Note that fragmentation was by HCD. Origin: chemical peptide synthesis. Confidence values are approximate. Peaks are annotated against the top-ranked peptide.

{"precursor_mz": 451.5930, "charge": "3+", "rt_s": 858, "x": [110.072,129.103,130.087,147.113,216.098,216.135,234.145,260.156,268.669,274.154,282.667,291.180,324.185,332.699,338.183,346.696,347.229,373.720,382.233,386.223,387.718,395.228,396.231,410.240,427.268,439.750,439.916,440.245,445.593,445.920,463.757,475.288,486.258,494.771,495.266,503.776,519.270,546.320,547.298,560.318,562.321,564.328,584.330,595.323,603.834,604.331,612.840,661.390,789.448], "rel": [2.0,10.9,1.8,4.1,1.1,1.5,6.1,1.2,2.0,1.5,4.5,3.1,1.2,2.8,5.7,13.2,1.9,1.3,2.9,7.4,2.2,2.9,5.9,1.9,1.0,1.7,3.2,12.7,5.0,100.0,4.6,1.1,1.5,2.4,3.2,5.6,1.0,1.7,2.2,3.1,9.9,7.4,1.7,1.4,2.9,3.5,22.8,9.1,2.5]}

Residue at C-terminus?
K, lysine.

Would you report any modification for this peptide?
Nope.

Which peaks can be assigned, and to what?
147.113 y1
234.145 y2
347.229 y3
475.288 y4
562.321 y5
661.390 y6
789.448 y7
395.228 y7^2
463.757 y8^2
584.330 y10^2
612.840 y11^2
427.268 b4
564.328 b5
282.667 b5^2
346.696 b6^2
396.231 b7^2
439.750 b8^2
503.776 b9^2
560.318 b10^2
603.834 b11^2
129.103 y1-H2O
130.087 y1-NH3
216.135 y2-H2O
386.223 y7-H2O^2
519.270 y9-NH3^2
604.331 y11-NH3^2
410.240 b4-NH3
546.320 b5-H2O
547.298 b5-NH3
274.154 b5-NH3^2
338.183 b6-NH3^2
387.718 b7-NH3^2
494.771 b9-H2O^2
495.266 b9-NH3^2
595.323 b11-NH3^2
445.593 parent-H2O^3
445.920 parent-NH3^3
216.098 internal-SQ
110.072 Imm-H

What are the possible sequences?
KGLQHQVSQISK (0.99)

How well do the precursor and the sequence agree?
The error is 0.0 ppm, given a calculated m/z of 451.5930.